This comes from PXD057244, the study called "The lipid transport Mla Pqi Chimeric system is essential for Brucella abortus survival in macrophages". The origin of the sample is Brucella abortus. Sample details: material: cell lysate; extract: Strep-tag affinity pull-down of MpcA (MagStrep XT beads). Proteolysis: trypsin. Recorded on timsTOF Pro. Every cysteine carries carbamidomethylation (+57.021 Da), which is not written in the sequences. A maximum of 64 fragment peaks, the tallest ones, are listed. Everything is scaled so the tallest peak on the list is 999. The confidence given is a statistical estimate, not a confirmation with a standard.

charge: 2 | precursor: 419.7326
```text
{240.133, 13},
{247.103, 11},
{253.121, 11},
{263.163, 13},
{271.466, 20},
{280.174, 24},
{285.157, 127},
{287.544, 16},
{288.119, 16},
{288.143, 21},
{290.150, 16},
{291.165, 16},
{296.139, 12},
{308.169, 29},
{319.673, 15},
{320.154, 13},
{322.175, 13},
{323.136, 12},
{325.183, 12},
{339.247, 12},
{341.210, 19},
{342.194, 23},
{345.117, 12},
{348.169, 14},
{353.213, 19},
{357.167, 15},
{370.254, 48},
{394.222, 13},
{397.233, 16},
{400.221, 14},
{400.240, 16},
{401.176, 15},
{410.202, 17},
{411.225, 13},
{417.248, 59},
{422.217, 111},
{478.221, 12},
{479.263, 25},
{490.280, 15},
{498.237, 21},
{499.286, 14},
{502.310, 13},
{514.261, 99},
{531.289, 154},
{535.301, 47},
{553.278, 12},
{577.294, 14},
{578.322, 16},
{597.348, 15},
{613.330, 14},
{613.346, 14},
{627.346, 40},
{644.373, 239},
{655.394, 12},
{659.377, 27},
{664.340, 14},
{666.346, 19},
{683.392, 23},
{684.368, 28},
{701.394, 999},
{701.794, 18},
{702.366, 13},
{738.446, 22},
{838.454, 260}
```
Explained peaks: 280.17: a3, 285.16: internal GLN, 308.17: b3, 342.19: y6-H2O 2+, 394.22: a4, 400.22: y3-NH3, 417.25: y3, 422.22: b4, 514.26: y4-NH3, 531.29: y4, 535.30: b5, 627.35: y5-NH3, 644.37: y5, 664.34: b6, 683.39: y6-H2O, 684.37: y6-NH3, 701.39: y6, 838.45: prec
Likeliest peptide: HGLNIER
Reliability: 0.99
Other candidates: none close
Modifications: none
Theoretical neutral mass: 837.4457 Da
Error: +5.9 ppm
Intensity explained: 76%
Backbone bonds with an ion: 6 of 6
Protein match: Lipoprotein (BruAb2_0273, Q579H7)
Residues: 65-71
Species: Brucella abortus